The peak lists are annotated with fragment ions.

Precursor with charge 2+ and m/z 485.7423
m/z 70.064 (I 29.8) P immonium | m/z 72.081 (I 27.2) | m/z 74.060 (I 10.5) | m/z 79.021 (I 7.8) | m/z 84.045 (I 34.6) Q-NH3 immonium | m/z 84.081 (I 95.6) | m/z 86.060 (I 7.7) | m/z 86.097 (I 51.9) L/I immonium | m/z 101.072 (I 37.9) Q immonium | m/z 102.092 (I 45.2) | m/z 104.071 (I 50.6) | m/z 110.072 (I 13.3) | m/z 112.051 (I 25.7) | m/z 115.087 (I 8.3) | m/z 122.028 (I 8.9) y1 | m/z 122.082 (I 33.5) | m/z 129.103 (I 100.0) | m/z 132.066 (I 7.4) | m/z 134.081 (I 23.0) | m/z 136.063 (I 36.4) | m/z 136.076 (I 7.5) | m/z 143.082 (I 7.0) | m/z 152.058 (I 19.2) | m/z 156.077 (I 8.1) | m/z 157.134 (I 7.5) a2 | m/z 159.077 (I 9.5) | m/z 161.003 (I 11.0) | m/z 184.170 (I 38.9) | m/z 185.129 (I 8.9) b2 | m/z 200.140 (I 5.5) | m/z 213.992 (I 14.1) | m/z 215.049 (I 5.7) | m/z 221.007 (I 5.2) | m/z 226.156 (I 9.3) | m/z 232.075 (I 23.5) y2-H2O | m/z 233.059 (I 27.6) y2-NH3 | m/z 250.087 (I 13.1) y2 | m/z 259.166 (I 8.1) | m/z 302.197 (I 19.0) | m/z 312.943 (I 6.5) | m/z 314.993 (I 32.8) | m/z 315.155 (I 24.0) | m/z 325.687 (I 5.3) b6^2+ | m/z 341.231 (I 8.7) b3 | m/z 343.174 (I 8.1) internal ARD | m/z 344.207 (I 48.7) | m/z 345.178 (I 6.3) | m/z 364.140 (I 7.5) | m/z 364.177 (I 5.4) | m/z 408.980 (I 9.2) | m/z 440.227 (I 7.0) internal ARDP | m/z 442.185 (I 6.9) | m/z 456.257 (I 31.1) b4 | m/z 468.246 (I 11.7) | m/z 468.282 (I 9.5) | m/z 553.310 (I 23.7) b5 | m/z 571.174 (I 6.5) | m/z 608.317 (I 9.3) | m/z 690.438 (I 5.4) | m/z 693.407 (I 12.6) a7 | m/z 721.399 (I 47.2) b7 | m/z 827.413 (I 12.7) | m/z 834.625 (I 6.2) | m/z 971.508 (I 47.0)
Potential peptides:
1. LARDPPAQC (prob. 99%)
PTMs: none
Formula: C40H67N13O13S
Theoretical neutral mass: 969.4702 Da
Precursor mass error: -0.2 ppm
Bonds covered: 7 of 8
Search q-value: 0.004
Precursor neutral mass: 969.470 Da
Residues the ladder does not order: L1-A2

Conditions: Species listed for the study: Homo sapiens and Human immunodeficiency virus 1. HLA class I-peptide complexes immunoprecipitated with W6/32 from infected cells, acid-eluted, RP-HPLC pre-fractionated into odd/even pools; nanoLC C18 60 min gradient, Q Exactive HF-X DDA, HCD. Conditions of this sample: strain: CD4.221-C*12:02; material: B lymphoblastoid cells; treatment: HIV-1 NL4-3 PolV472A infection; genotype: virus Pol V472A mutant; time: 3 days post infection; extract: HLA class I peptides (W6/32 immunoprecipitation); fraction: odd fraction pool. Peptides analyzed as is, no protease digest.